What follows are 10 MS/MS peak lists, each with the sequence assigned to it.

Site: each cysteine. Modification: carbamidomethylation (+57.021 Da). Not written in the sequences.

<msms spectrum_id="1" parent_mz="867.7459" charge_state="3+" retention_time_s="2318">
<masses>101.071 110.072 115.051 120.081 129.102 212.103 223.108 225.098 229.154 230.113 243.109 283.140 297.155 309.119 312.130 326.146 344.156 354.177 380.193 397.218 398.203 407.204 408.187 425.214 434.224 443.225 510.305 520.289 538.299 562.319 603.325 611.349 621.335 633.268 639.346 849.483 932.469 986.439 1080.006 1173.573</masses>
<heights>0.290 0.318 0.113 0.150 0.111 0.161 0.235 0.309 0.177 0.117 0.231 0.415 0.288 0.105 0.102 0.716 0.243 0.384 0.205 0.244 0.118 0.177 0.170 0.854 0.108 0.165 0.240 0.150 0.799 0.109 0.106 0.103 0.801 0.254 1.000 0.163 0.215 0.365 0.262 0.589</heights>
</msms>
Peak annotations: y4 at 434.224 | y5 at 562.319 | y9 at 932.469 | y12 at 1173.573 | y21++ at 1080.006 | b2 at 115.051 | b3 at 243.109 | b4 at 344.156 | b5 at 443.225 | y1-H2O at 129.102 | b3-H2O at 225.098 | b4-H2O at 326.146 | b5-H2O at 425.214 | internal-PGQ at 283.140 | internal-QAP at 297.155 | internal-PGQA at 354.177 | internal-PLCFD at 633.268 | imm(Q) at 101.071 | imm(F) at 120.081
Best candidate: GGQTVPGQAPLCFDPGSPASDKTEGK (confidence 90%)
Monoisotopic mass: 2600.2177 Da
Matched intensity: 50%
Cleavages seen: 8 of 25
Observed mass: 2600.216 Da
Order taken from the database: P6-D14, P15-S17, P18-D21, T23-K26

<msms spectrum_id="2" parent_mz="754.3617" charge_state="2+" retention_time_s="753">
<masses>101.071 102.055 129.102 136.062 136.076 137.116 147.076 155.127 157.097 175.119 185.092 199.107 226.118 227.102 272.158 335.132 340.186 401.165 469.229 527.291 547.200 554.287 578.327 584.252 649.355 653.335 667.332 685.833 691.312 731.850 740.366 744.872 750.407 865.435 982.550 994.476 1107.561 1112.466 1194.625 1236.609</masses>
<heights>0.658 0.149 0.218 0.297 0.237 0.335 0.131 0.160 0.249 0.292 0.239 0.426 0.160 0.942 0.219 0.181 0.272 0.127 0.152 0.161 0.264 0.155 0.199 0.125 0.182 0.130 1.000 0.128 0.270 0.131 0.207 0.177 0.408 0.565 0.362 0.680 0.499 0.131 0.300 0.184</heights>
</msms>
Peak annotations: y1 at 175.119 | y5 at 578.327 | y6 at 649.355 | y7 at 750.407 | y8 at 865.435 | y9 at 994.476 | y10 at 1107.561 | y10++ at 554.287 | y11 at 1236.609 | y12++ at 667.332 | b4 at 401.165 | a2 at 147.076 | internal-PEL at 340.186 | internal-PELE at 469.229 | internal-PELED at 584.252 | imm(E) at 102.055
Best candidate: SSPELEDTATSSKR (confidence 99%)
Monoisotopic mass: 1506.7162 Da
Matched intensity: 44%
Cleavages seen: 9 of 13
Observed mass: 1506.709 Da
Order taken from the database: T10-K13

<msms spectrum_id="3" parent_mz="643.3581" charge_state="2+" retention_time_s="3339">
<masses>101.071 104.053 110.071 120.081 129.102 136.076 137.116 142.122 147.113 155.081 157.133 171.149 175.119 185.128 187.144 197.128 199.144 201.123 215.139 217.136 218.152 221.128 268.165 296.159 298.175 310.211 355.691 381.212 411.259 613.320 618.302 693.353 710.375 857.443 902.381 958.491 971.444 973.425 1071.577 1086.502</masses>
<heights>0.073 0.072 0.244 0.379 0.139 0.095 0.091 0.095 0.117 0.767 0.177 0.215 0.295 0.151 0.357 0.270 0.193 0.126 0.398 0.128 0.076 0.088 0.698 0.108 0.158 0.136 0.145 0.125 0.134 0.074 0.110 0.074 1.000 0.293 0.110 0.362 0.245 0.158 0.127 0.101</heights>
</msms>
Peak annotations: y1 at 175.119 | y5 at 613.320 | y6 at 710.375 | y6++ at 355.691 | y7 at 857.443 | y8 at 958.491 | y9 at 1071.577 | b2 at 215.139 | y6-NH3 at 693.353 | b2-H2O at 197.128 | b3-H2O at 310.211 | b4-H2O at 411.259 | a2 at 187.144 | imm(M) at 104.053 | imm(H) at 110.071 | imm(F) at 120.081
Best candidate: LTITFPAMVHR (confidence 99%)
Monoisotopic mass: 1284.7013 Da
Matched intensity: 50%
Cleavages seen: 6 of 10
Observed mass: 1284.702 Da
Order taken from the database: L1-T2, A7-H10

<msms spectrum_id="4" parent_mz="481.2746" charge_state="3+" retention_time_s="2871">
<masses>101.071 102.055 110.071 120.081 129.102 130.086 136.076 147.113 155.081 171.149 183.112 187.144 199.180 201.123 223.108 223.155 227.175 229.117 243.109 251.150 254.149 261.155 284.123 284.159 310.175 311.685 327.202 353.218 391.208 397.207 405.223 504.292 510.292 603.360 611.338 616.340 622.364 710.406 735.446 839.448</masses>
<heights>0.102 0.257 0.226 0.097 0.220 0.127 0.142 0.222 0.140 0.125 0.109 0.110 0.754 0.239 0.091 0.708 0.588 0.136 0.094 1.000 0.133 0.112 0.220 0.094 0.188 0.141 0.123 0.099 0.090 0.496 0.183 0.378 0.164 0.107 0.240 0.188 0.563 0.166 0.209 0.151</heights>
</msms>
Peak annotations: y1 at 147.113 | y2 at 310.175 | y3 at 397.207 | y4 at 510.292 | y5 at 611.338 | y6 at 710.406 | y7 at 839.448 | b2 at 251.150 | b4 at 405.223 | b5 at 504.292 | b6 at 603.360 | y1-H2O at 129.102 | y1-NH3 at 130.086 | a2 at 223.155 | internal-PG at 155.081 | internal-VT-H2O at 183.112 | internal-VT at 201.123 | internal-VE at 229.117 | internal-PGV at 254.149 | internal-PGVV at 353.218 | imm(E) at 102.055 | imm(H) at 110.071 | imm(Y) at 136.076
Best candidate: HIPGVVEVTLSYK (confidence 99%)
Monoisotopic mass: 1440.7977 Da
Matched intensity: 61%
Cleavages seen: 10 of 12
Observed mass: 1440.802 Da
Order taken from the database: H1-I2, P3-G4

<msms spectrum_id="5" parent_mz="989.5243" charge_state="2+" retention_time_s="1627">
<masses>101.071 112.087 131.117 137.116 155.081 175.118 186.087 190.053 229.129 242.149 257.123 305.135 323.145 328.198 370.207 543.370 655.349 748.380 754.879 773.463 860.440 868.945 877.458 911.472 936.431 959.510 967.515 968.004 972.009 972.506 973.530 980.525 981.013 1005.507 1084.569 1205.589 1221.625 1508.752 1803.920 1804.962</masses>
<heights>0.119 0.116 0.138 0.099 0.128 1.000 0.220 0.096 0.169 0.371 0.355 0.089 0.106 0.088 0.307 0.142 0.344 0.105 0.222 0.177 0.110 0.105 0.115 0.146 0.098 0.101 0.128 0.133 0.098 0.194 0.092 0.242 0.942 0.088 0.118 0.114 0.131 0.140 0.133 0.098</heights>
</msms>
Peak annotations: y1 at 175.118 | y4 at 543.370 | y6 at 773.463 | y8 at 973.530 | y11++ at 655.349 | y13++ at 748.380 | y15++ at 868.945 | b2 at 242.149 | b3 at 370.207 | b8 at 877.458 | b9 at 1005.507 | b11 at 1205.589 | b16 at 1803.920 | y9-NH3 at 1084.569 | y10-NH3 at 1221.625 | precursor-H2O++ at 980.525 | precursor-NH3++ at 981.013 | internal-QQ-CO at 229.129 | internal-QQ at 257.123 | imm(Q) at 101.071 | imm(R-NH3) at 112.087
Best candidate: LQQLGEAHQAETEVLRR (confidence 99%)
Monoisotopic mass: 1977.0392 Da
Matched intensity: 68%
Cleavages seen: 9 of 16
Observed mass: 1977.034 Da
Order taken from the database: L1-Q2, G5-E6, A7-H8, A10-E11, T12-E13, V14-R16

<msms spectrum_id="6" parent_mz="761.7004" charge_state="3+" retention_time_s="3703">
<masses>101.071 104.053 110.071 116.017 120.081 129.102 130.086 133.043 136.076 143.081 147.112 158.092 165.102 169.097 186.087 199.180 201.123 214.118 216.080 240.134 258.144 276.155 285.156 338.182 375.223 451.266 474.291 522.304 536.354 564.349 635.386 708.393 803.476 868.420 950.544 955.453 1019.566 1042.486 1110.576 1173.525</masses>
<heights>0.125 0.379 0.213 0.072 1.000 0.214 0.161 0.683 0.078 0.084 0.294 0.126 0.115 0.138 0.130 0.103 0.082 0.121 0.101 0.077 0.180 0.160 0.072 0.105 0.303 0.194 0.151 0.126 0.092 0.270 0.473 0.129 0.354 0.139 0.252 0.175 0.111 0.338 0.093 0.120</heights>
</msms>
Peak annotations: y1 at 147.112 | y2 at 276.155 | y3 at 375.223 | y4 at 474.291 | y6 at 708.393 | y7 at 868.420 | y8 at 955.453 | y9 at 1042.486 | y10 at 1173.525 | b4 at 451.266 | b5 at 564.349 | b6 at 635.386 | b8 at 803.476 | b9 at 950.544 | b10 at 1110.576 | y1-H2O at 129.102 | y1-NH3 at 130.086 | y2-H2O at 258.144 | a2 at 199.180 | a5 at 536.354 | internal-AP at 169.097 | internal-LS at 201.123 | internal-APA at 240.134 | internal-LSH at 338.182 | imm(M) at 104.053 | imm(H) at 110.071 | imm(F) at 120.081 | imm(C(cam)) at 133.043
Best candidate: ILSHIAPAFCMSSCSFVVEK (confidence 99%)
Monoisotopic mass: 2282.0898 Da
Matched intensity: 85%
Cleavages seen: 14 of 19
Observed mass: 2282.079 Da
Order taken from the database: I1-H4, P7-A8, S15-F16

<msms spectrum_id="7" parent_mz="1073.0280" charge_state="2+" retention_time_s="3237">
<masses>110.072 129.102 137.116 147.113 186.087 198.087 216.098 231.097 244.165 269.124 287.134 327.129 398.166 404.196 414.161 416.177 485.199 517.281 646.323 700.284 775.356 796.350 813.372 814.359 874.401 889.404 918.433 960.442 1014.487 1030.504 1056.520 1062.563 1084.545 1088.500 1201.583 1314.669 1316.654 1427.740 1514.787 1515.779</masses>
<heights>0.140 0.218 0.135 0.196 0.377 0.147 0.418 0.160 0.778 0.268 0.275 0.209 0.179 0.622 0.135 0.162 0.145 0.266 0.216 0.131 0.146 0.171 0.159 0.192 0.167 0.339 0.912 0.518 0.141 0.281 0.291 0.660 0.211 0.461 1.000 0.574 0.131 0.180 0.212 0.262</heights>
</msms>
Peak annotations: y1 at 147.113 | y2 at 244.165 | y3 at 404.196 | y4 at 517.281 | y5 at 646.323 | y6 at 775.356 | y7 at 889.404 | y8 at 960.442 | y9 at 1088.500 | y10 at 1201.583 | y11 at 1314.669 | y12 at 1427.740 | y13 at 1514.787 | b2 at 186.087 | b3 at 287.134 | b4 at 416.177 | y1-H2O at 129.102 | b3-H2O at 269.124 | b4-H2O at 398.166 | b5-H2O at 485.199 | b7-H2O at 700.284 | b8-H2O at 813.372 | b8-NH3 at 814.359 | internal-NT-H2O at 198.087 | internal-NT at 216.098 | internal-TE at 231.097 | y13 13C at 1515.779
Best candidate: ANTESQSLILQANEELCPK (confidence 99%)
Monoisotopic mass: 2144.0419 Da
Matched intensity: 71%
Cleavages seen: 16 of 18
Observed mass: 2144.041 Da
Order taken from the database: A1-N2, S5-Q6

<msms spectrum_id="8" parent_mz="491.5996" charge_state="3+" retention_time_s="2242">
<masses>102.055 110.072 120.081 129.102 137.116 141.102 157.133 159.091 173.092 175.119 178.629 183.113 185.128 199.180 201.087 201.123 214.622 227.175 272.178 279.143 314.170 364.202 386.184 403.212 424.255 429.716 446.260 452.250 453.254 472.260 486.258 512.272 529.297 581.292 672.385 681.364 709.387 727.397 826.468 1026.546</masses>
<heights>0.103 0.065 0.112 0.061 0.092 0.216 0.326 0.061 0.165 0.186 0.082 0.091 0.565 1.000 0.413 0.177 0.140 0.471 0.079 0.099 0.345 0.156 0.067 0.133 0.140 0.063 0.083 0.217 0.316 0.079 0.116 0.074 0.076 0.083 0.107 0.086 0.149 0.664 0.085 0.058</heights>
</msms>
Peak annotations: y1 at 175.119 | y3 at 403.212 | y6 at 672.385 | b3++ at 214.622 | b4++ at 279.143 | b7++ at 429.716 | b8++ at 486.258 | y3-NH3 at 386.184 | imm(E) at 102.055
Best candidate: RRDEMLGLVPMR (confidence 90%)
Monoisotopic mass: 1471.7752 Da
Matched intensity: 13%
Cleavages seen: 7 of 11
Observed mass: 1471.777 Da
Order taken from the database: R1-D3, M5-L6, P10-M11

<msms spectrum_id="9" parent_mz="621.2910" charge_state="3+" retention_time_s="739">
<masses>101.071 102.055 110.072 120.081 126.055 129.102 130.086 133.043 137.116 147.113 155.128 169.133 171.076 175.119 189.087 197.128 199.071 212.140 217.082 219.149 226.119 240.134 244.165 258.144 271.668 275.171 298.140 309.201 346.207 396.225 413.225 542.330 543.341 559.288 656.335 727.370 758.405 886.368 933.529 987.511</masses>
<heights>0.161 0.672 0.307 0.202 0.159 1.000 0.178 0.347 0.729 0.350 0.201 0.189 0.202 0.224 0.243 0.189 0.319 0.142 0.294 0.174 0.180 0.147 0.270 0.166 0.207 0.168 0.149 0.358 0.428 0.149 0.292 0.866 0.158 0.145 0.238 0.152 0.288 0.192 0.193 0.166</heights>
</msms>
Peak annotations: y1 at 147.113 | y2 at 275.171 | y3 at 346.207 | y5 at 542.330 | y5++ at 271.668 | y7 at 758.405 | b2 at 217.082 | y1-H2O at 129.102 | y1-NH3 at 130.086 | y2-NH3 at 258.144 | b2-H2O at 199.071 | b3-H2O at 298.140 | b8-H2O at 886.368 | a1 at 102.055 | a2 at 189.087 | internal-PV-CO at 169.133 | internal-PV at 197.128 | internal-PVAQ at 396.225 | imm(Q) at 101.071 | imm(C(cam)) at 133.043
Best candidate: ESVCNKADAESEPVAQK (confidence 90%)
Monoisotopic mass: 1860.8524 Da
Matched intensity: 59%
Cleavages seen: 6 of 16
Observed mass: 1860.851 Da
Order taken from the database: E1-S2, V3-E10, S11-E12, P13-V14

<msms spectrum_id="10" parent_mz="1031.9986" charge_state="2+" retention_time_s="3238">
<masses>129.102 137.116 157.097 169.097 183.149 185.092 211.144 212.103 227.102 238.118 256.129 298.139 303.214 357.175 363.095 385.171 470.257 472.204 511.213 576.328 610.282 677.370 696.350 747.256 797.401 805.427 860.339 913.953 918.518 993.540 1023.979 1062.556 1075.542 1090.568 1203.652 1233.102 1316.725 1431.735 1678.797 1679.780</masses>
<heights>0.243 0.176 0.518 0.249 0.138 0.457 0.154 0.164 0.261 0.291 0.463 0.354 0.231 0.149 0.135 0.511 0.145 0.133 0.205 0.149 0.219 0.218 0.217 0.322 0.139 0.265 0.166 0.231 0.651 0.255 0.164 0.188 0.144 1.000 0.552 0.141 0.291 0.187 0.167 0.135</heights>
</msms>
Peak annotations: y2 at 303.214 | y4 at 576.328 | y5 at 677.370 | y6 at 805.427 | y7 at 918.518 | y9 at 1090.568 | y10 at 1203.652 | y11 at 1316.725 | y12 at 1431.735 | y14 at 1678.797 | b2 at 185.092 | b3 at 256.129 | b4 at 385.171 | b5 at 472.204 | b7 at 747.256 | b8 at 860.339 | y1-H2O at 129.102 | b3-H2O at 238.118 | a2 at 157.097 | a4 at 357.175 | internal-PA at 169.097 | internal-PAE at 298.139 | internal-SCD at 363.095
Best candidate: SPAESCDLLGDIQTCIRK (confidence 99%)
Monoisotopic mass: 2061.9823 Da
Matched intensity: 71%
Cleavages seen: 13 of 17
Observed mass: 2061.983 Da
Order taken from the database: S1-P2, G10-D11, C15-I16, R17-K18

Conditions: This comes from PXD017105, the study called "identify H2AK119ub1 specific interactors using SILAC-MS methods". This sample is of Homo sapiens origin. SILAC-labelled 293T nuclear extract; pull-down with biotinylated H2A or H2AK119ub1 mononucleosomes on streptavidin beads; light and heavy eluates combined, in-gel digested; nano-LC-MS/MS on Easy nLC 1000 with Q Exactive. Sample conditions: strain: HEK293T; material: nuclear extract pull-down; extract: mononucleosome pull-down, in-gel digest; bait: H2AK119ub1 mononucleosome and unmodified H2A mononucleosome mixed. The digestion used trypsin. Run on Q Exactive, fragmented with HCD.